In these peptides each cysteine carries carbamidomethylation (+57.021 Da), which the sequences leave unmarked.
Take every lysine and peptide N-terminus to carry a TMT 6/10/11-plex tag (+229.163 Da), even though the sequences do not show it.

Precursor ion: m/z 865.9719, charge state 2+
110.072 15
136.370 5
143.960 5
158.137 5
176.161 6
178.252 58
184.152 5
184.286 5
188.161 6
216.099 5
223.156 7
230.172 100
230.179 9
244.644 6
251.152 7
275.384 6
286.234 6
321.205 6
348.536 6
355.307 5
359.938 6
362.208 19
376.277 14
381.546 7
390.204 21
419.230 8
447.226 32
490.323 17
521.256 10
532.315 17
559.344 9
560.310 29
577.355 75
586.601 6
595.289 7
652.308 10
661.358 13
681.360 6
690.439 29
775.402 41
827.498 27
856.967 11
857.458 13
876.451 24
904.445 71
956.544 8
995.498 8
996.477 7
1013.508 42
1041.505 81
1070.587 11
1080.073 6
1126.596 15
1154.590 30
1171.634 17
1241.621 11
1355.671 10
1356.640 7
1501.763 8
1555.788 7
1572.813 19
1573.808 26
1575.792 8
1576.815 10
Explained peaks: 376.277 -> y1 +K, 490.323 -> y2 +N, 577.355 -> y3 +S, 690.439 -> y4 +I, 827.498 -> y5 +H, 956.544 -> y6 +E, 1070.587 -> y7 +N, 1171.634 -> y8 +T, 390.204 -> b1 +C, 447.226 -> b2 +G, 560.310 -> b3 +L, 661.358 -> b4 +T, 775.402 -> b5 +N, 904.445 -> b6 +E, 1041.505 -> b7 +H, 521.256 -> b7^2+, 1154.590 -> b8 +I, 1241.621 -> b9 +S, 1355.671 -> b10 +N, 559.344 -> y3-H2O, 362.208 -> a1, 419.230 -> a2, 532.315 -> a3, 876.451 -> a6, 1013.508 -> a7, 1126.596 -> a8, 856.967 -> parent-H2O^2+, 857.458 -> parent-NH3^2+, 216.099 -> int(TN), 223.156 -> int(HI-CO), 251.152 -> int(HI), 110.072 -> imm H, 230.172 -> cleaved tag
Call: CGLTNEHISNK
Match confidence: confident
Also possible: -
Modifications: only the fixed ones
Monoisotopic mass: 1729.9187 Da
Mass error: +6.1 ppm
Explained intensity: 75%
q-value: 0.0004
Protein's organism: Desulfitobacterium hafniense
Precursor neutral mass: 1729.929 Da
Order not fixed by the main ion series: none

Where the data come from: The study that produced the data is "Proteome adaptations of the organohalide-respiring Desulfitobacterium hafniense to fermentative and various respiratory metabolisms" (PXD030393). This sample is of Desulfitobacterium hafniense DCB-2 origin. Conditions of this sample: strain: DCB-2; material: cells; extract: OFF-Gel peptide fraction; fraction: 09. enzyme=trypsin. Setup: Orbitrap Fusion Lumos, HCD.